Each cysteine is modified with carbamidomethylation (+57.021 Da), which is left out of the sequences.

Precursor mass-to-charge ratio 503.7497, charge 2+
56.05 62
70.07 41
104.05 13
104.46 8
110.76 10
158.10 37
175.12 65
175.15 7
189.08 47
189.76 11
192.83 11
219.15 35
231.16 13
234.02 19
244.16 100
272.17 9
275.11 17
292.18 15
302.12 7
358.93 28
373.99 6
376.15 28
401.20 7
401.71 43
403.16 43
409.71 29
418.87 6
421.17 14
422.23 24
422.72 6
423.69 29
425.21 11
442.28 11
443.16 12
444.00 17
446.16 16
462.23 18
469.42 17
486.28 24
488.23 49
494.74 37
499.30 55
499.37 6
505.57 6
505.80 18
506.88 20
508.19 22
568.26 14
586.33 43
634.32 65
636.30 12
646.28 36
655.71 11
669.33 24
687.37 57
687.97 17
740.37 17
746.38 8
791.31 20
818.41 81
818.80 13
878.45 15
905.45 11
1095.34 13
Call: TSMTSGVAPR - 99%
Formula: C40H71N13O15S | Intensity explained: 37% | Bond coverage: 8 of 9 | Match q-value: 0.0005 | Precursor neutral mass: 1005.485 Da
Matched peaks: 175.12 = y1, 272.17 = y2, 442.28 = y4, 499.30 = y5, 586.33 = y6, 687.37 = y7, 818.41 = y8, 409.71 = y8++, 905.45 = y9, 189.08 = b2, 421.17 = b4, 508.19 = b5, 401.20 = y8-NH3++, 403.16 = b4-H2O, 646.28 = b7-H2O, 494.74 = p-H2O++, 104.05 = immonium M

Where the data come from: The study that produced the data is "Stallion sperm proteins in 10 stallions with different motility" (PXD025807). Organism(s): Equus caballus. Protein digestion was performed with trypsin. Method used for fragmentation: CID.